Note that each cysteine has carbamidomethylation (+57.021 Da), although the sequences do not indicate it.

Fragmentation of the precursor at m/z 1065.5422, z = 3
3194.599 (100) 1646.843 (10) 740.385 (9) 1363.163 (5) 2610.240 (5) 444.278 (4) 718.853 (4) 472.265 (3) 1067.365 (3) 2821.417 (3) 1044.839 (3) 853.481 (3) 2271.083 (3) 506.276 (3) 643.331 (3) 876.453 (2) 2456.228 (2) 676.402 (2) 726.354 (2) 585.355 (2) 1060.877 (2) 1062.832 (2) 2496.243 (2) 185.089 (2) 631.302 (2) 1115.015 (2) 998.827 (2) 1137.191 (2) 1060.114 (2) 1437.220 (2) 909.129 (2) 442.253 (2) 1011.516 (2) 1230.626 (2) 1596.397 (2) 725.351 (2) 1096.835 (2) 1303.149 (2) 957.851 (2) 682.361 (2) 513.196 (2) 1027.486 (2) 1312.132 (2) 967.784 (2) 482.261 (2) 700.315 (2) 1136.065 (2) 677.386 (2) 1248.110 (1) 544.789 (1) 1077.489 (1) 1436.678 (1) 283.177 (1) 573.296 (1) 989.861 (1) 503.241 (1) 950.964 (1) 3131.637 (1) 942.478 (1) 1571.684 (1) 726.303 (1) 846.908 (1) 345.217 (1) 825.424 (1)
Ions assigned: b2-H2O = 185.09, y4 = 506.28, int. YEGY = 513.20, b6 = 585.36, y5 = 643.33, y12++ = 718.85, b15++ = 725.35, y6 = 740.39, y7 = 853.48, b22++ = 1136.07, y23++ = 1248.11, y12 = 1436.68, b28++ = 1437.22, y14 = 1646.84, b22 = 2271.08, y24 = 2610.24, parent = 3194.60
ID: TTGIVLDSGD[-18.0106]GVTHNVPIYEGYALPHAIM[+15.9949]R (15%) or TTGIVLDS[-18.0106]GDGVTHNVPIYEGYALPHAIM[+15.9949]R (10%) or TTGIVLDSGDGVT[-18.0106]HNVPIYEGYALPHAIM[+15.9949]R (10%)

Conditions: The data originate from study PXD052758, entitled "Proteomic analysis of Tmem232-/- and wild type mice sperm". The sample was prepared from Mus musculus. Sample conditions: material: sperm from caudal epididymis; time: 8 weeks old; multiplexed genotypes: Tmem232 knockout and wild type. The protein sample was treated with trypsin for digestion. What were the spectra measured on? timsTOF Pro. Fragment peaks have been charge-reduced to 1+ wherever their charge could be determined.